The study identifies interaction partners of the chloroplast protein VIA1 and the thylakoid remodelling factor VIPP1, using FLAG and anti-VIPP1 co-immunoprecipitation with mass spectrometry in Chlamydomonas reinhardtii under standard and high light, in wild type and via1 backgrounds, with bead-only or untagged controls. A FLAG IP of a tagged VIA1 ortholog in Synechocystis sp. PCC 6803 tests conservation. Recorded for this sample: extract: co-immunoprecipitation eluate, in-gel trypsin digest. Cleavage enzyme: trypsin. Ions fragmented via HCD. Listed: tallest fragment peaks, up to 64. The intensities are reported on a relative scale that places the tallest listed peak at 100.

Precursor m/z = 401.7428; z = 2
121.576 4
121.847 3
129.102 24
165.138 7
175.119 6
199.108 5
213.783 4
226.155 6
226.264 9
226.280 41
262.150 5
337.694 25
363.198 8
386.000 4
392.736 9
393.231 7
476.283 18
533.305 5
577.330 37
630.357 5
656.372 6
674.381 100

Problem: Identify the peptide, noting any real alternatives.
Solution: KPTLTSR (prob. 99%)

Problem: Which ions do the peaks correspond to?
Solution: y1 175.119 | PT internal 199.108 | b2 226.155 | y2 262.150 | y6++ 337.694 | y3 363.198 | parent-H2O++ 392.736 | parent-NH3++ 393.231 | y4 476.283 | y5 577.330 | y6-H2O 656.372 | y6 674.381

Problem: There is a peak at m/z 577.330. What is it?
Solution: The ion y5 accounts for m/z 577.330: the last 5 residues (TLTSR), charge 1+.

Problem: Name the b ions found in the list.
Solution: b2.